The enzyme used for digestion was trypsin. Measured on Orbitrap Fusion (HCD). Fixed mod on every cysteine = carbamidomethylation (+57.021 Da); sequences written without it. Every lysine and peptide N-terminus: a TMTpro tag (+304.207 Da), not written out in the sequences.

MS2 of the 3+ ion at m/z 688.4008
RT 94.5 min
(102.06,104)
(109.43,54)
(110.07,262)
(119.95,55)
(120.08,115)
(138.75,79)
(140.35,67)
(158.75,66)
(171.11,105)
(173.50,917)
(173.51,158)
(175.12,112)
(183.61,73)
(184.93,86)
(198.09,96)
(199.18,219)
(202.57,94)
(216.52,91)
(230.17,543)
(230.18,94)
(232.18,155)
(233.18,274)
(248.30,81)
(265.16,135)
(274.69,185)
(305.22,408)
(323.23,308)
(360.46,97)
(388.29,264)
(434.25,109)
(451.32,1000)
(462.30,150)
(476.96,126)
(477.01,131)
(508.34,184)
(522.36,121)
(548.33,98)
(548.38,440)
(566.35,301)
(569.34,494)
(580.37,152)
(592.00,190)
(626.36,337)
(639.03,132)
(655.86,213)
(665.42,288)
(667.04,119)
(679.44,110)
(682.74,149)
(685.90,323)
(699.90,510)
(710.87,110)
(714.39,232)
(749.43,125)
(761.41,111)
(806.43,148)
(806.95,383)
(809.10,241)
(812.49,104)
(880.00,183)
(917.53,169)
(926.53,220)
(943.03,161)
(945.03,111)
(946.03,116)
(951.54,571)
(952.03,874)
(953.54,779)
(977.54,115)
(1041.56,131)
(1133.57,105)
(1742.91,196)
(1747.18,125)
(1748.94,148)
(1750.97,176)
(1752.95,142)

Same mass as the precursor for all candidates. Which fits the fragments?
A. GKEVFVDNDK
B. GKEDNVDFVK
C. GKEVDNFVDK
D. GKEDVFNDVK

GKEVDNFVDK, choice C. Tally of matched b and y ions: 6 for A, 5 for B, 12 for C and 7 for D.

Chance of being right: 99%
Peaks accounted for: E immonium (102.06) | F immonium (120.08) | cleaved tag (305.22) | y1 (451.32) | b3^2+ (462.30) | y2-18 (548.33) | y2 (566.35) | b5^2+ (569.34) | b6^2+ (626.36) | y3 (665.42) | precursor-17^3+ (682.74) | b7^2+ (699.90) | b8^2+ (749.43) | b9^2+ (806.95) | y4 (812.49) | y5 (926.53) | y6 (1041.56)